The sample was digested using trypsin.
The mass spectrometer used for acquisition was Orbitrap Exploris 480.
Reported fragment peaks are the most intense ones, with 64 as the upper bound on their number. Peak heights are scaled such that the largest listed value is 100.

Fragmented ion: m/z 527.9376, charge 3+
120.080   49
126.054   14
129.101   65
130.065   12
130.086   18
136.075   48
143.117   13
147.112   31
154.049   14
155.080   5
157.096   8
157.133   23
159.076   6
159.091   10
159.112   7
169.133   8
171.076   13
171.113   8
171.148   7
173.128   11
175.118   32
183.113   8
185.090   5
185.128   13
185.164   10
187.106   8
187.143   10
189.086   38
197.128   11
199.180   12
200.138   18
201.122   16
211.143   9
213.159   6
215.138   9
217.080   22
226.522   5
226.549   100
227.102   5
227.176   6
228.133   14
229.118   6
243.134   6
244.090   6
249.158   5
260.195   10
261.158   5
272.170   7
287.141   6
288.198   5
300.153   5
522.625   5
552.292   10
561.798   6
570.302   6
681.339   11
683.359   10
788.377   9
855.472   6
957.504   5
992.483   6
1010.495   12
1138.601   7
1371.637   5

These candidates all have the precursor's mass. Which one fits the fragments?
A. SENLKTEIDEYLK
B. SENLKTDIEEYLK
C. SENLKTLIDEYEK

The answer is B. How many b and y ions match? 7 for A, 9 for B and 5 for C.

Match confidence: firm
Peaks accounted for: 129.101: y1-H2O, 136.075: Imm-Y, 189.086: a2, 147.112: y1, 217.080: b2, 130.086: y1-NH3, 1010.495: y8, 681.339: y5, 683.359: y11(2+), 552.292: y4, 260.195: y2, 788.377: b7, 1138.601: y9, 992.483: y8-H2O